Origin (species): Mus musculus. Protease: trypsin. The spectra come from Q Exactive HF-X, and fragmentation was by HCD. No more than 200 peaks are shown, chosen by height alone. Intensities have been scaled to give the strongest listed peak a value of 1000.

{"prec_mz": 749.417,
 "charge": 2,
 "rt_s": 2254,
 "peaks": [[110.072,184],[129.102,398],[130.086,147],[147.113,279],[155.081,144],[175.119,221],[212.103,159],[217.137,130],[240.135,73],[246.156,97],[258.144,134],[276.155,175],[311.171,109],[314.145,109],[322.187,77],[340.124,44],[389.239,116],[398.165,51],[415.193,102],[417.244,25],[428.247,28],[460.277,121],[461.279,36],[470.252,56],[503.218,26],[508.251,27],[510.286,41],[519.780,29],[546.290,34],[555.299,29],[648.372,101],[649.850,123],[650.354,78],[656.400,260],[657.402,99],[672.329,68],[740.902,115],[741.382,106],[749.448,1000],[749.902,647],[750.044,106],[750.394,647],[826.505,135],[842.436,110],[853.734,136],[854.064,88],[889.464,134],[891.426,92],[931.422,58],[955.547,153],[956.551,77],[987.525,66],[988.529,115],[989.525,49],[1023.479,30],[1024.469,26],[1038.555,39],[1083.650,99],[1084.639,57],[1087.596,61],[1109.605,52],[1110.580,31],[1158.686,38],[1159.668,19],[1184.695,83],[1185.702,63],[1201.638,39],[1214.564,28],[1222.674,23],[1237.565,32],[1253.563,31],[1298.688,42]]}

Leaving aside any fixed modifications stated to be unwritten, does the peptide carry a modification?
No modification to report.

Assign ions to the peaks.
y1 +K (147.11), y2 +E (276.16), y3 +L (389.24), y4 +A (460.28), y6 +PV (656.40), y8 +GL (826.51), y9 +E (955.55), y10 +K (1083.65), y11 +T (1184.70), b3 +ANQ (314.15), b4 +T (415.19), b6 +KE (672.33), b8 +GL (842.44), b9++ +P (470.25), b10 +V (1038.56), b10++ (519.78), b11 +A (1109.61), b11++ (555.30), b12 +L (1222.67), y1-H2O (129.10), y1-NH3 (130.09), y2-H2O (258.14), y12-NH3++ (648.37), b4-NH3 (398.17), b11-H2O++ (546.29), parent-NH3++ (740.90), KEGL internal (428.25), y4 13C (461.28), y6 13C (657.40), y9 13C (956.55), y11 13C (1185.70)

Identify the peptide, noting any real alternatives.
* ANQTKEGLPVALEK 99%